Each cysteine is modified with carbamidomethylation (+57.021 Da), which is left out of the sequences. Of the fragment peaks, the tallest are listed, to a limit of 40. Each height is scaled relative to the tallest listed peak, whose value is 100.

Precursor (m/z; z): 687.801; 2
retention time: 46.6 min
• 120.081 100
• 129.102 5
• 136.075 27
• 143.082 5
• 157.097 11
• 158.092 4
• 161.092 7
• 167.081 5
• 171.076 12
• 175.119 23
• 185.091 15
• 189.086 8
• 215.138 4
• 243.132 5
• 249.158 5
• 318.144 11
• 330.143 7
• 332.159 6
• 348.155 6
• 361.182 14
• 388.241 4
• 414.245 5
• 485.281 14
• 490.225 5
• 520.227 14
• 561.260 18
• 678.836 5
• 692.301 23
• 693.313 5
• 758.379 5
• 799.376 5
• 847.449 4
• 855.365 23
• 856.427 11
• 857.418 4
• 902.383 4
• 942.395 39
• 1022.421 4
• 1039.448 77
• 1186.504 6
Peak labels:
- 175.119: y1 +R
- 361.182: y3 +GE
- 490.225: y4 +E
- 561.260: y5 +A
- 692.301: y6 +M
- 855.365: y7 +Y
- 942.395: y8 +S
- 1039.448: y9 +P
- 520.227: y9^2
- 189.086: b2 +ST
- 158.092: y1-NH3
- 1022.421: y9-NH3
- 171.076: b2-H2O
- 318.144: b3-H2O
- 161.092: a2
- 157.097: PS-CO internal
- 167.081: PS-H2O internal
- 185.091: PS internal
- 330.143: PSY-H2O internal
- 332.159: FPS internal
- 348.155: PSY internal
- 120.081: imm. F
- 136.075: imm. Y
Rank 1: STFPSYMAEGER [99%]
Chemical formula: C59H87N15O21S
Intensity explained: 82%
Order not shown by the fragments: S1-T2, G10-E11

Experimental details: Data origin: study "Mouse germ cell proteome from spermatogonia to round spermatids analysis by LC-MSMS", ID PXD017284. Source species: Mus musculus. Sample conditions: material: male germ cells; time: round spermatids; fraction: fraction 1. Digestion of the proteins employed trypsin. Recorded with HCD fragmentation (instrument: Q Exactive HF).